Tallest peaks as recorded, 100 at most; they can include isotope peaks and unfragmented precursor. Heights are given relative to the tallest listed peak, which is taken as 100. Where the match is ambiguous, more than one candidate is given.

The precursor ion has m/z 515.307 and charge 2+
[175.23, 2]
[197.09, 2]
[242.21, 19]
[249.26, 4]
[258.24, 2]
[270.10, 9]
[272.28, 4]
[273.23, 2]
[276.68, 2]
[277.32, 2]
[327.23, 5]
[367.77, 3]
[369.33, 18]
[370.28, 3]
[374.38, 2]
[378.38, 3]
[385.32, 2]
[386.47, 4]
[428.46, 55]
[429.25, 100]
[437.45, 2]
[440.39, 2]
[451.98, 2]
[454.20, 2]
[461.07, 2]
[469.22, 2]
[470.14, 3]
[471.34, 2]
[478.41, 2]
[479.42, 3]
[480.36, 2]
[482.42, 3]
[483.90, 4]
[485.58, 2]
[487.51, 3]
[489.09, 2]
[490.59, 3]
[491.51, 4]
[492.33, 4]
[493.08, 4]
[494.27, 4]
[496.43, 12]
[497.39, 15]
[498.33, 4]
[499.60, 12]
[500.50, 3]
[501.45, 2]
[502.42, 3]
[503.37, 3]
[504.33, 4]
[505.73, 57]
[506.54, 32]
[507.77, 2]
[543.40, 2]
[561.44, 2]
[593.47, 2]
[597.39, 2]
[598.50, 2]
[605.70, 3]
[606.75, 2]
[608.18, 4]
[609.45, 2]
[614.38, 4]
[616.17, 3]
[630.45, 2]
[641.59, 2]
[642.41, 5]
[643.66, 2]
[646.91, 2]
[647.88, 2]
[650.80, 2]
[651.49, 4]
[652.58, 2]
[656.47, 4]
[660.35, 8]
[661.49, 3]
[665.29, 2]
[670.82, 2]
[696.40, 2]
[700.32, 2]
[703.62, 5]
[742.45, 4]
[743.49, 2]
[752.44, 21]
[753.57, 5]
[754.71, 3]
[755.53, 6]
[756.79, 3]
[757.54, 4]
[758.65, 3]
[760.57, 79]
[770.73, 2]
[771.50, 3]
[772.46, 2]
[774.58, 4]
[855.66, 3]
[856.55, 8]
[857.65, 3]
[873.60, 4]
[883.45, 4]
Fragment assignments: 374.38 y3 +VQK | 760.57 y7 | 873.60 y8 +I | 270.10 b2 +(cam)-VI | 327.23 b3 +G | 656.47 b6 +SEL | 755.53 b7 +V | 883.45 b8 +Q | 742.45 y7-H2O | 428.46 y8-H2O(2+) | 242.21 a2
Sequence: (cam)-VIGSELVQK
Probability: 85%
Competing matches: n/a
Molecular formula: C45H80N12O15
Calculated monoisotopic mass: 1028.5866 Da
Share of listed intensity explained: 28%
Bonds covered: 6 of 8
Organism: Mus musculus
Measured neutral mass: 1028.599 Da
Residues the ladder does not order: S4-L6

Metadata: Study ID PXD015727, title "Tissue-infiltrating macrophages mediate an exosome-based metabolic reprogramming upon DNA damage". The analysed material came from Mus musculus. Recorded for this sample: run type: fraction series; material: bone marrow-derived macrophage conditioned medium; medium: serum-free medium; time: 24 hours culture; extract: SDS-PAGE gel slices, in-gel trypsin digest. The digest was prepared with trypsin. Data were collected on LTQ Orbitrap. The fragment scans are low resolution (about ±0.5 m/z).